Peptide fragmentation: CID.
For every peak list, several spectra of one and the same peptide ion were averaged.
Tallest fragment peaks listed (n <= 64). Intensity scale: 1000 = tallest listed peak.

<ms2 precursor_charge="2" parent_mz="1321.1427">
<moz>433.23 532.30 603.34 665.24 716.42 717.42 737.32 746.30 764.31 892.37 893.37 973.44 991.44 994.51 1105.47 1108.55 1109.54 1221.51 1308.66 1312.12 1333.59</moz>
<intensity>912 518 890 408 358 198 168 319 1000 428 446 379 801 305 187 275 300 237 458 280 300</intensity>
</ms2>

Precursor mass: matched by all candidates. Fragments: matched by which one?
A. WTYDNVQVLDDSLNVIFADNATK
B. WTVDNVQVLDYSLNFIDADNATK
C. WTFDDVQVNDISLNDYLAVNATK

Option: C; peptide: WTFDDVQVNDISLNDYLAVNATK. Ion types: b and y; matched: 2 for A, 4 for B and 13 for C.

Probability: 99%
Peak labels: 433.23 y4 | 532.30 y5 | 603.34 y6 | 665.24 b5 | 716.42 y7 | 717.42 y7 isotope | 746.30 b6-H2O | 764.31 b6 | 892.37 b7 | 893.37 b7 isotope | 991.44 b8 | 994.51 y9 | 1105.47 b9 | 1108.55 y10 | 1109.54 y10 isotope | 1308.66 y12 | 1312.12 p-H2O^2 | 1333.59 b11